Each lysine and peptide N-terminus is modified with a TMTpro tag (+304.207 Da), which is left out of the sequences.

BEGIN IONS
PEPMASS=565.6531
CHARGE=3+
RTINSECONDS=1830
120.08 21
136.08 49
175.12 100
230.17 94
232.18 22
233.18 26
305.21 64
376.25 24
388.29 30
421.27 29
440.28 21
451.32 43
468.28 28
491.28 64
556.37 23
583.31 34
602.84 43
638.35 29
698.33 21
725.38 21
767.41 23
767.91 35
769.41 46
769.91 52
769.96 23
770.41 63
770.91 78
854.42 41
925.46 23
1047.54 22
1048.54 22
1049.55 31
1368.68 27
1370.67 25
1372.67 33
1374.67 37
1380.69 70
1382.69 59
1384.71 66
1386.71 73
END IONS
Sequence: ADFSEAYKR
Confidence in the match: 99%
Could also be: none close
PTMs: only the fixed ones
Theoretical neutral mass: 1693.9285 Da
Precursor error: +5.3 ppm
Intensity explained: 31%
Bond coverage: 7 of 8
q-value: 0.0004
Protein's organism: Mus musculus
Fragment matches:
ion	m/z
y1+	175.12
y4++	421.27
y7++	602.84
b1+	376.25
b2+	491.28
b3+	638.35
b4+	725.38
b5+	854.42
b6+	925.46
imm(F)	120.08
imm(Y)	136.08
tag ion	305.21

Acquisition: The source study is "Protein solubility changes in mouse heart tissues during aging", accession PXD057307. organism=Mus musculus. Sample conditions: material: heart tissue; fraction: 40. Proteolysis: trypsin. These are HCD spectra acquired on Q Exactive HF.